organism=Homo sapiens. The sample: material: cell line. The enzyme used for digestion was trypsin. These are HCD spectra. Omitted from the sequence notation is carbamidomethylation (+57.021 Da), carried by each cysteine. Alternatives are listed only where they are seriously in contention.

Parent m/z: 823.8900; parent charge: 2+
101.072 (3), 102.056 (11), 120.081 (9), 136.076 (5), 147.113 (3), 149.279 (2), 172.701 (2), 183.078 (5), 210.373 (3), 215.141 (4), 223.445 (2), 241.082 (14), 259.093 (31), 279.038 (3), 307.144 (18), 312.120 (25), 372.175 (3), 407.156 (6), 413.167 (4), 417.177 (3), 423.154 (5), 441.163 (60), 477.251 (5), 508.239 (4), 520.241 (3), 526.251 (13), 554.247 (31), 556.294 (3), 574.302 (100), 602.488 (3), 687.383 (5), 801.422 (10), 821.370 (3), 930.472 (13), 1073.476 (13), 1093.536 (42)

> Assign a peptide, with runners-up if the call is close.
  (pyro)-QAEEIYENIPGLCK | near certain

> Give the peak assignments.
101.072 is Q immonium, 102.056 is E immonium, 136.076 is Y immonium, 147.113 is y1, 183.078 is b2, 241.082 is int. EE-H2O, 259.093 is int. EE, 307.144 is y2, 312.120 is b3, 372.175 is int. EEI, 407.156 is int. YEN, 413.167 is a4, 423.154 is b4-H2O, 441.163 is b4, 477.251 is y4, 520.241 is int. IYEN, 526.251 is a5, 554.247 is b5, 574.302 is y5, 687.383 is y6, 801.422 is y7, 930.472 is y8, 1073.476 is b9, 1093.536 is y9

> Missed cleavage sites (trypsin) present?
Count: 0.